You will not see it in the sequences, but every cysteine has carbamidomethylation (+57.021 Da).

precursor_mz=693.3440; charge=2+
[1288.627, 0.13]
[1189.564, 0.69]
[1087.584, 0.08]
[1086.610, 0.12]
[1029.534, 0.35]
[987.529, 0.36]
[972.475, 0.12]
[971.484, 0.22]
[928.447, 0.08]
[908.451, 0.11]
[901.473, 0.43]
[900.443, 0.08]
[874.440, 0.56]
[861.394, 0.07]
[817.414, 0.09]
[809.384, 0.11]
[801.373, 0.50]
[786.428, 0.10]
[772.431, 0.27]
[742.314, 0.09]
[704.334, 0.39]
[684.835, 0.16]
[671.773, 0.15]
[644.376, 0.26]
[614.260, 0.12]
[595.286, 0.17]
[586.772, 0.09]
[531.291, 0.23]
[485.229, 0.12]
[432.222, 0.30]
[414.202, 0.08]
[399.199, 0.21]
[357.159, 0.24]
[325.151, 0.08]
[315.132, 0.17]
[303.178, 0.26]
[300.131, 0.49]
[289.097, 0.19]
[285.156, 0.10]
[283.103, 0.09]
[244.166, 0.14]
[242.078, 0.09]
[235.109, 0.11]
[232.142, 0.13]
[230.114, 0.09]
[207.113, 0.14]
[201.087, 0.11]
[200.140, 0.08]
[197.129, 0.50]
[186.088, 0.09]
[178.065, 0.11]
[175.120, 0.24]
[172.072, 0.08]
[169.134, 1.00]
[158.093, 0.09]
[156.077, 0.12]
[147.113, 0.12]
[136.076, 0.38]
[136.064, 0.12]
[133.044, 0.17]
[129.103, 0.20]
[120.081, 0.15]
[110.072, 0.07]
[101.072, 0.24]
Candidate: PVCQEQLVEAGR (prob. 0.99)
Formula: C57H96N18O20S
Monoisotopic mass: 1384.6769 Da
Source protein: Talin-1 (TLN1, Q9Y490)
Species: Homo sapiens
Measured neutral mass: 1384.673 Da
Residues the ladder does not order: none
Assignments: 175.12 is y1, 232.14 is y2, 303.18 is y3, 432.22 is y4, 531.29 is y5, 644.38 is y6, 772.43 is y7, 901.47 is y8, 1029.53 is y9, 1189.56 is y10, 595.29 is y10 2+, 1288.63 is y11, 197.13 is b2, 357.16 is b3, 614.26 is b5, 742.31 is b6, 158.09 is y1-NH3, 586.77 is y10-NH3 2+, 169.13 is a2, 684.84 is precursor-NH3 2+, 201.09 is EA internal, 289.10 is CQ internal, 101.07 is imm Q, 133.04 is imm C(cam)

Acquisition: Source organism: Homo sapiens. The sample: material: cells; extract: HLA class I bound peptides (immunoprecipitation); fraction: SCX fraction 1. Fragmented by HCD.